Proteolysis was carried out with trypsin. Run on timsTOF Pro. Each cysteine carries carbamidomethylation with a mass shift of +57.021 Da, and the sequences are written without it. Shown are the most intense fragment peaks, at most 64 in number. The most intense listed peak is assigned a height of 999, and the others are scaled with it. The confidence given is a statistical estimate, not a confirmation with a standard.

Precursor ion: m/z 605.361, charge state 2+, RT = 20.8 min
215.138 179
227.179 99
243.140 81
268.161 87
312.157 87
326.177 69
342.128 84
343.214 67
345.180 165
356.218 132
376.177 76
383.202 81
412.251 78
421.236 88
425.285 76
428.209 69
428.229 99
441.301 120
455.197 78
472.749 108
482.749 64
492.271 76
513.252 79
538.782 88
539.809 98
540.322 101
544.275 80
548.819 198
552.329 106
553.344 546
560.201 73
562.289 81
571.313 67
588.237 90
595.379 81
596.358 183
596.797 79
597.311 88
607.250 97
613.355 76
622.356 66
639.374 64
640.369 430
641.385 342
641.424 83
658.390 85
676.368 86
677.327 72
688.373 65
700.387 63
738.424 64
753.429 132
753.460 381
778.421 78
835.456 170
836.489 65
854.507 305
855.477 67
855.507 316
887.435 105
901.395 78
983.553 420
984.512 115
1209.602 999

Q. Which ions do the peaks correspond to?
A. y3 343.214; y5 553.344; y6 640.369; y7 753.460; y8 854.507; y9 983.553; y9 2+ 492.271; y10 2+ 548.819; b2 227.179; b3 356.218; y3-NH3 326.177; y6-H2O 622.356; y8-H2O 836.489; y10-H2O 2+ 539.809; b5-H2O 552.329; b6-H2O 639.374; p-H2O 2+ 596.358; y8 isotope 855.507

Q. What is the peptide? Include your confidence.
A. ILETLSPLAPR 99%

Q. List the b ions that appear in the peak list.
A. b2 and b3.

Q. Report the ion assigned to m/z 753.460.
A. That peak, m/z 753.460, is y7: the last 7 residues (LSPLAPR), charge 1+.